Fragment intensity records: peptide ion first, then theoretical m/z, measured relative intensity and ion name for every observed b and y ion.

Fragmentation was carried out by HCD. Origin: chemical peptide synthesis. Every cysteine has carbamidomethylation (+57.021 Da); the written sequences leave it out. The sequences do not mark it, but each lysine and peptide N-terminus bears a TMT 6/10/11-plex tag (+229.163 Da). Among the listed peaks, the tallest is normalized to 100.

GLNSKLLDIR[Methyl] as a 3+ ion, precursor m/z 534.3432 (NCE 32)
#1 <189.135, 6> [y1]
#2 <302.219, 90> [y2]
#3 <479.808, 2> [b5++]
#4 <536.350, 3> [b6++]
#5 <592.892, 3> [b7++]
#6 <650.405, 100> [b8++]
#7 <706.948, 2> [b9++]

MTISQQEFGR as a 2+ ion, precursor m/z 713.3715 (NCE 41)
#1 <175.119, 68> [y1]
#2 <232.140, 19> [y2]
#3 <361.211, 63> [b1]
#4 <379.209, 71> [y3]
#5 <462.258, 100> [b2]
#6 <508.251, 19> [y4]
#7 <575.342, 81> [b3]
#8 <636.310, 14> [y5]
#9 <662.374, 54> [b4]
#10 <764.369, 10> [y6]
#11 <790.433, 40> [b5]
#12 <851.401, 28> [y7]
#13 <918.492, 22> [b6]
#14 <964.485, 20> [y8]
#15 <1047.534, 20> [b7]
#16 <1065.532, 33> [y9]

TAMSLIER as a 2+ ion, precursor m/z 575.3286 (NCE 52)
#1 <175.119, 100> [y1]
#2 <304.162, 11> [y2]
#3 <331.218, 40> [b1]
#4 <402.255, 72> [b2]
#5 <417.246, 6> [y3]
#6 <530.330, 2> [y4]
#7 <533.295, 72> [b3]
#8 <617.362, 4> [y5]
#9 <620.328, 56> [b4]
#10 <733.412, 4> [b5]

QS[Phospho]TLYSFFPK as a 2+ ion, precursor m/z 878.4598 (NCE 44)
#1 <358.229, 39> [b1]
#2 <376.276, 30> [y1]
#3 <473.328, 100> [y2]
#4 <525.227, 1> [b2]
#5 <620.397, 16> [y3]
#6 <626.275, 1> [b3]
#7 <767.465, 5> [y4]
#8 <854.497, 6> [y5]
#9 <1017.561, 2> [y6]

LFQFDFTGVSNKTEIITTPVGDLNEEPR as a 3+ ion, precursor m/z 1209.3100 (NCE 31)
#1 <175.119, 10> [y1]
#2 <272.172, 100> [y2]
#3 <343.254, 48> [b1]
#4 <401.214, 18> [y3]
#5 <490.323, 29> [b2]
#6 <530.257, 3> [y4]
#7 <563.280, 3> [y10++]
#8 <618.381, 31> [b3]
#9 <644.300, 5> [y5]
#10 <757.384, 90> [y6]
#11 <765.450, 16> [b4]
#12 <872.411, 3> [y7]
#13 <880.477, 79> [b5]
#14 <922.011, 31> [b12++]
#15 <929.432, 13> [y8]
#16 <972.535, 23> [b13++]
#17 <1027.545, 13> [b6]
#18 <1037.057, 71> [b14++]
#19 <1071.086, 11> [y17++]
#20 <1093.599, 68> [b15++]
#21 <1125.553, 89> [y10]
#22 <1128.108, 13> [y18++]
#23 <1128.593, 27> [b7]
#24 <1150.141, 73> [b16++]
#25 <1171.624, 18> [y19++]
#26 <1185.614, 15> [b8]
#27 <1200.664, 48> [b17++]
#28 <1221.158, 10> [y20++]
#29 <1226.601, 32> [y11]
#30 <1249.669, 16> [y21++]
#31 <1251.188, 47> [b18++]
#32 <1284.683, 16> [b9]
#33 <1300.193, 11> [y22++]
#34 <1327.649, 56> [y12]
#35 <1349.249, 11> [b20++]
#36 <1371.715, 5> [b10]
#37 <1373.727, 34> [y23++]
#38 <1431.240, 6> [y24++]
#39 <1435.273, 27> [b22++]
#40 <1440.733, 32> [y13]
#41 <1504.774, 10> [y25++]
#42 <1553.817, 16> [y14]
#43 <1568.804, 8> [y26++]
#44 <1642.338, 8> [y27++]
#45 <1677.879, 8> [b26++]
#46 <1682.859, 5> [y15]

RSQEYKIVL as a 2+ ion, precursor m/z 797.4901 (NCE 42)
#1 <231.170, 10> [y2]
#2 <344.254, 69> [y3]
#3 <386.271, 44> [b1]
#4 <473.303, 9> [b2]
#5 <601.362, 9> [b3]
#6 <625.867, 100> [b6++]
#7 <682.409, 41> [b7++]
#8 <701.512, 7> [y4]
#9 <730.405, 29> [b4]
#10 <731.943, 20> [b8++]
#11 <864.576, 11> [y5]
#12 <893.468, 33> [b5]
#13 <993.618, 4> [y6]
#14 <1121.677, 5> [y7]
#15 <1208.709, 14> [y8]